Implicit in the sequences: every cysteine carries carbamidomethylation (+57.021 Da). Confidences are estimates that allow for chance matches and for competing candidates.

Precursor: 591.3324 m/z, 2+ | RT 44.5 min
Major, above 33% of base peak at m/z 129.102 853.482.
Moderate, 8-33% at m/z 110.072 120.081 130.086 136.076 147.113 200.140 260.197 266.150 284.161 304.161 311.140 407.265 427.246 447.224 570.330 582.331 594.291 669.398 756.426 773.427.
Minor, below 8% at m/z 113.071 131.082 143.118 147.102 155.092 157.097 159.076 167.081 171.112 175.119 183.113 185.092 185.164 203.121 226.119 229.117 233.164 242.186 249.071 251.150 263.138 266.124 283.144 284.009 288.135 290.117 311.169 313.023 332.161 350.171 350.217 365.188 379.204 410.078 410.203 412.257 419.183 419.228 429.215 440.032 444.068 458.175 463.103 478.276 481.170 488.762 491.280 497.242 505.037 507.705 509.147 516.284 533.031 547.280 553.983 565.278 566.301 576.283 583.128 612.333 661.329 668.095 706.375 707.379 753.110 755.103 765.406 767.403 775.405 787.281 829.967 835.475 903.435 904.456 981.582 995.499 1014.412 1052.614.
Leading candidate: EAKPSVYFIK
ID confidence: near certain
Competing matches: none
Chemical formula: C57H88N12O15
Error: +0.9 ppm
Bonds covered: 9 of 9
Measured neutral mass: 1180.650 Da
Order not shown by the fragments: none
Peak labels:
imm F 120.081
y1-H2O 129.102
y1-NH3 130.086
imm Y 136.076
y1 147.113
y2-H2O 242.186
y2 260.197
internal-PSV-H2O 266.150
internal-PSV 284.161
b3-H2O 311.169
internal-SVY-H2O 332.161
internal-SVY 350.171
y3 407.265
internal-KPSV 412.257
y7(2+) 427.246
internal-PSVY 447.224
internal-SVYF 497.242
y4 570.330
precursor-H2O(2+) 582.331
internal-PSVYF 594.291
b6 612.333
y5 669.398
internal-PSVYFI 707.379
y6 756.426
b7 775.405
y7-H2O 835.475
y7 853.482
b8-H2O 904.456
y8 981.582
y9 1052.614

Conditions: The sample is from Homo sapiens. Spectra were acquired by HCD fragmentation.